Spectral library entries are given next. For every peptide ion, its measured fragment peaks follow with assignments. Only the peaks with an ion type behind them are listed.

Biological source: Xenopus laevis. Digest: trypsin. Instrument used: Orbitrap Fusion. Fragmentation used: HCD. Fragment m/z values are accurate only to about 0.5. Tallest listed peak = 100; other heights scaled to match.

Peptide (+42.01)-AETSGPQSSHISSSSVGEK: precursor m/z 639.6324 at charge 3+
744.0=100 (y15++)
129.0=66 (y1-H2O)
838.0=54 (y17++)
147.1=47 (y1)
243.1=43 (b2)
715.5=37 (y14++)
780.2=36 (y8)
893.4=35 (y9)
633.8=21 (precursor-H2O+++)
333.2=21 (y3)
560.2=20 (b11-H2O++)
326.1=19 (b3-H2O)
515.8=19 (y10++)
559.2=19 (y11++ or y17+++)
413.2=16 (b4-H2O)
1204.5=14 (y12)
344.1=13 (b3)
1030.4=10 (y10)
1205.4=9 (y12 iso1)
1117.4=7 (y11)
1224.6=5 (b12)
Conf.: 99%